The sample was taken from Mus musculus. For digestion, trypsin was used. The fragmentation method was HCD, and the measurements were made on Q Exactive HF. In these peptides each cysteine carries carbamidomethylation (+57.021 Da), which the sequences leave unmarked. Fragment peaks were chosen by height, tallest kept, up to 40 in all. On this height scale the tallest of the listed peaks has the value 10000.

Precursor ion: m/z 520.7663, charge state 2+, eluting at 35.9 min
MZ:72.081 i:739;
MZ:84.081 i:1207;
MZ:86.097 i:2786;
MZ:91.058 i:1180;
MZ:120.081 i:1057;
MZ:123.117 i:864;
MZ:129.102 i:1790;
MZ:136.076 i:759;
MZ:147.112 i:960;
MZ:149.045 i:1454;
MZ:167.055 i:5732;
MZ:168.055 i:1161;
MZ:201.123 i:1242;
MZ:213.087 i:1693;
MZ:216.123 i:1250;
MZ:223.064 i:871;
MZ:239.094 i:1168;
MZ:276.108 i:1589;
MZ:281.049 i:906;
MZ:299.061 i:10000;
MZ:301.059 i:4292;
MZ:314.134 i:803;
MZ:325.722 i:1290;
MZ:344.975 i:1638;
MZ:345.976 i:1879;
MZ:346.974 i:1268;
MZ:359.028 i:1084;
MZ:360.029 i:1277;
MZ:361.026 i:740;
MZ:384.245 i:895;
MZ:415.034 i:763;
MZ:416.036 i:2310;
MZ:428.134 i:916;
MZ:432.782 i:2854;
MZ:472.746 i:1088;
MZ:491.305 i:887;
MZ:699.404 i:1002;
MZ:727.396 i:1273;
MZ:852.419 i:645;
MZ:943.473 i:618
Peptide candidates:
1) PDTPEEKPK - 60%
2) anything else - 40%
Observed mass: 1039.518 Da
Fragment assignments: 129.102 [y(1)-H2O], 213.087 [b(2)], 727.396 [y(6)], 84.081 [immonium K-NH3], 147.112 [y(1)], 314.134 [b(3)], 943.473 [y(8)]